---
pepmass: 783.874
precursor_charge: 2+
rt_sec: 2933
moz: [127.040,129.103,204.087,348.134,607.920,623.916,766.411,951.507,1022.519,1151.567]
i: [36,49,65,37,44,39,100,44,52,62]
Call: EASQEANAPGSSYKK
Reliability: fairly confident
Lower-ranked matches: none found
PTMs: none; Elemental formula: C65H103N19O26; Calculated mass: 1565.7322 Da; Matched intensity: 58%; Observed mass: 1565.733 Da; Order not fixed by the main ion series: E1-Q4, N7-A8, P9-K15
Peak annotations: y7 = 766.411; y9 +NA = 951.507; y10 +A = 1022.519; y11 +E = 1151.567; y1-H2O = 129.103

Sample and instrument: The sample comes from Mus musculus. Proteins were digested with trypsin. The fragmentation method was HCD, and the measurements were made on Q Exactive Plus.